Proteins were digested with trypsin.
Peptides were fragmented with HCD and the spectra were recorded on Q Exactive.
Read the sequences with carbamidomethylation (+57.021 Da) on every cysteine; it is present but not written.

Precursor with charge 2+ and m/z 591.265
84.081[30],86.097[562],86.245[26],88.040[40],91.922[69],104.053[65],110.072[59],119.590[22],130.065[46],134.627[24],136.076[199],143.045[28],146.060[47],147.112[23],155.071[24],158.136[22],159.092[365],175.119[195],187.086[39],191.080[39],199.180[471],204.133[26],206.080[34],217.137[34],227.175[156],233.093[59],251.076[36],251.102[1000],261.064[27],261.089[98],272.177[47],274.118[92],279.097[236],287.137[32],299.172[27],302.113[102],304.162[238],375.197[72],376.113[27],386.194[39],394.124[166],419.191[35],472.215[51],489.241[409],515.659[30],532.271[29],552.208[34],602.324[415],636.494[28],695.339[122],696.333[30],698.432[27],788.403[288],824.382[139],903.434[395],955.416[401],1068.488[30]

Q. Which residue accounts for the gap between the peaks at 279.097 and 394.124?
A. The gap amounts to 115.027; the matching residue is aspartate (D) at residue mass 115.027.

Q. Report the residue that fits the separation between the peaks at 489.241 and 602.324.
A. A residue mass of 113.084, that of leucine or isoleucine (L/I), matches the observed gap of 113.083.

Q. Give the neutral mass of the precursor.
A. Subtract 1.00728 from the m/z and multiply the result by 2: 1180.515 Da.

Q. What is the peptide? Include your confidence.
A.
#1 DYDWINAER | 99%

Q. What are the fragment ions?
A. {"y1 +R": 175.119, "y2 +E": 304.162, "y3 +A": 375.197, "y4 +N": 489.241, "y5 +I": 602.324, "y6 +W": 788.403, "y7 +D": 903.434, "b2 +DY": 279.097, "b3 +D": 394.124, "y2-NH3": 287.137, "y4-NH3": 472.215, "y6-NH3++": 386.194, "b2-H2O": 261.089, "b3-H2O": 376.113, "a1": 88.040, "a2": 251.102, "int. DW-CO": 274.118, "int. INA": 299.172, "int. DW": 302.113, "imm L/I": 86.097, "imm Y": 136.076, "imm W": 159.092}
Looks chimeric with: IIMEYLDER, 2+, precursor 591.30. Ions: b2 227.175, y3 419.191, y4 532.271, y5 695.339, y6 824.382, y7 955.416